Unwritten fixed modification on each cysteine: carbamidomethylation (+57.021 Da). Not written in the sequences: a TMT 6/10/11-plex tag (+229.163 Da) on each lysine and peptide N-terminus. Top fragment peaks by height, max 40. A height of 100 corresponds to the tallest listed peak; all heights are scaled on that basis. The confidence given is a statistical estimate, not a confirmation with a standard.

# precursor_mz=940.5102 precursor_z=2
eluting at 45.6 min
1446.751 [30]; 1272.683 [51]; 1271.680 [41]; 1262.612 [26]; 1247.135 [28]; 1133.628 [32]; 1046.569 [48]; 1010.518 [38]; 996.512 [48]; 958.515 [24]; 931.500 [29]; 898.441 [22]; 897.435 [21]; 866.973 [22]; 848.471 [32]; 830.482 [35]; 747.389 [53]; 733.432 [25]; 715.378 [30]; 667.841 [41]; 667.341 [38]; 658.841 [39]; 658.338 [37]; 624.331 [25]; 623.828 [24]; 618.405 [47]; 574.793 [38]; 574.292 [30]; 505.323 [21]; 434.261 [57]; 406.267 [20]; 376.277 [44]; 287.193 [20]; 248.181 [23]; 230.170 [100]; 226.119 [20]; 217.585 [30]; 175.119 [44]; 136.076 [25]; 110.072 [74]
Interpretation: GFPTDATLDDIKE, firm
Monoisotopic mass: 1878.9981 Da
Precursor error: +4.1 ppm
Share of listed intensity explained: 32%
Bond coverage: 6 of 12
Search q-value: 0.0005
Measured neutral mass: 1879.006 Da
Order not fixed by the main ion series: P3-D5, A6-D9, K12-E13
Peak annotations: 230.170: tag ion | 434.261: b2 | 747.389: b5 | 618.405: y3 | 1133.628: y8 | 1446.751: y11 | 931.500: parent-H2O++ | 1262.612: b10 | 733.432: y4 | 505.323: y2 | 287.193: b1 | 406.267: a2

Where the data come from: Sample source (organism): Rattus norvegicus. The sample: material: adenohypophysis; multiplexed conditions: negative control and GnRH (gonadorelin) treated. The protease used was trypsin. Peptides were fragmented with HCD and the spectra were recorded on Q Exactive HF.